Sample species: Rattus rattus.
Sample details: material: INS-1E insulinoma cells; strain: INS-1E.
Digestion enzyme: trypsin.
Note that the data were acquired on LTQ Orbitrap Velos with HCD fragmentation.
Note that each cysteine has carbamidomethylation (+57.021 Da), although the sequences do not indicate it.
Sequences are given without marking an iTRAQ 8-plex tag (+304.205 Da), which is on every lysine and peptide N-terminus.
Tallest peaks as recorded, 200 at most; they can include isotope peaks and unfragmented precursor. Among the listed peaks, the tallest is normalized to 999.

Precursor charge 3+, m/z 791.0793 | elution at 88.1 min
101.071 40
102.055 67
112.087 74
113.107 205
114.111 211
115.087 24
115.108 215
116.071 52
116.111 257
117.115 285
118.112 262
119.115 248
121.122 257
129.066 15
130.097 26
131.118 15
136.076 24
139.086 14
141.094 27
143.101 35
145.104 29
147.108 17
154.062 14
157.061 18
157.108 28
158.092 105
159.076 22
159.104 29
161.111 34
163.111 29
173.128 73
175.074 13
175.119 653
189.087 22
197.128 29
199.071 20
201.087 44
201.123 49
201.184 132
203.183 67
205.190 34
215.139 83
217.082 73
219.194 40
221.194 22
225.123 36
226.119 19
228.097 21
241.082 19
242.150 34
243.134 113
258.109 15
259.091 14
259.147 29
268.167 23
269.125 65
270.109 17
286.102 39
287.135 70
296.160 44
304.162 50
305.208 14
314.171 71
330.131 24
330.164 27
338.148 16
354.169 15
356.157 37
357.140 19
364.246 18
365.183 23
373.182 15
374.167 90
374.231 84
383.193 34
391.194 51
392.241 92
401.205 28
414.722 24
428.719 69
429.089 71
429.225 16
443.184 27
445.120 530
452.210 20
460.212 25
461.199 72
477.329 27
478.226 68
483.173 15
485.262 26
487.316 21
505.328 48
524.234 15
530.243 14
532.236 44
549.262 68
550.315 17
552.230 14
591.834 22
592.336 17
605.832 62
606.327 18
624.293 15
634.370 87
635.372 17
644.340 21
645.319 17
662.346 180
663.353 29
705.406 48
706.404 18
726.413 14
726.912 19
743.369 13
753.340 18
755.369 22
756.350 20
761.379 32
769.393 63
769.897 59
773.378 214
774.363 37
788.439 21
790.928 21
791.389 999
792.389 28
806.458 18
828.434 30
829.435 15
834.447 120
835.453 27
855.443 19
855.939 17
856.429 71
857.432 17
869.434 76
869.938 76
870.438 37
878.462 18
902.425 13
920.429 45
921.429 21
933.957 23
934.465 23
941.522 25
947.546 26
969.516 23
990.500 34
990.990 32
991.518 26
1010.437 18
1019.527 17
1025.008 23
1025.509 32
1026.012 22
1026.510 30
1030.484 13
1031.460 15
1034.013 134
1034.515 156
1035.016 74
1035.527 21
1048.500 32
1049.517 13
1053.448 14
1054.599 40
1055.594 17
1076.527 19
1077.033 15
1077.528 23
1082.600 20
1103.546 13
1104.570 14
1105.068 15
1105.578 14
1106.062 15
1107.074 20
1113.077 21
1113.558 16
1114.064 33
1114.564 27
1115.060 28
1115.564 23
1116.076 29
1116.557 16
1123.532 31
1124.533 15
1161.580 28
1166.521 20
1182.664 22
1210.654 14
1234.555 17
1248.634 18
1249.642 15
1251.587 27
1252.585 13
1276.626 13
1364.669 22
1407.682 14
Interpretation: SLEAEILQLQEELASSER + a sodium ion in place of a proton (+21.982 Da) (site open) (prob. 90%)
Protein: Myosin-10 (Myh10, Q9JLT0)
Protein positions: 1684-1701
What each peak is: 101.071 -> immonium Q; 102.055 -> immonium E; 112.087 -> immonium R-NH3; 113.107 -> tag reporter; 114.111 -> tag reporter; 115.108 -> tag reporter; 116.111 -> tag reporter; 117.115 -> tag reporter; 118.112 -> tag reporter; 119.115 -> tag reporter; 121.122 -> tag reporter; 157.061 -> internal SS-H2O; 157.108 -> y1-H2O; 158.092 -> y1-NH3; 159.076 -> internal AS; 175.074 -> internal SS; 175.119 -> y1; 189.087 -> internal SE-CO; 199.071 -> internal SE-H2O; 201.087 -> internal EA; 215.139 -> internal LE-CO; 217.082 -> internal SE; 225.123 -> internal LE-H2O; 241.082 -> internal EE-H2O; 242.150 -> internal LQ; 243.134 -> internal LE; 258.109 -> internal QE; 259.091 -> internal EE; 287.135 -> y2-NH3; 296.160 -> internal LEA-H2O; 304.162 -> y2; 305.208 -> tag ion; 314.171 -> internal LEA; 364.246 -> a1; 373.182 -> y3-H2O; 374.167 -> y3-NH3; 391.194 -> y3; 392.241 -> b1; 401.205 -> internal ELAS; 452.210 -> y8-NH3²⁺; 460.212 -> y4-H2O; 461.199 -> y4-NH3; 477.329 -> a2; 478.226 -> y4; 487.316 -> b2-H2O; 505.328 -> b2; 532.236 -> y5-NH3; 549.262 -> y5; 634.370 -> b3; 635.372 -> b3 13C; 644.340 -> y6-H2O; 645.319 -> y11²⁺; 662.346 -> y6; 663.353 -> y6 13C; 705.406 -> b4; 706.404 -> b4 13C; 773.378 -> y7-H2O; 774.363 -> y7-NH3; 828.434 -> a5; 829.435 -> a5 13C; 856.429 -> b5; 857.432 -> b5 13C; 869.434 -> y15²⁺; 869.938 -> y15²⁺ 13C; 870.438 -> y15²⁺ 13C2; 902.425 -> y8-H2O; 920.429 -> y8; 921.429 -> y8 13C; 933.957 -> y16²⁺; 934.465 -> y16²⁺ 13C; 941.522 -> a6; 969.516 -> b6; 990.500 -> y17²⁺; 990.990 -> y17²⁺ 13C; 1030.484 -> y9-H2O; 1031.460 -> y9-NH3; 1048.500 -> y9; 1049.517 -> y9 13C; 1054.599 -> a7; 1055.594 -> a7 13C; 1082.600 -> b7; 1161.580 -> y10; 1182.664 -> a8; 1210.654 -> b8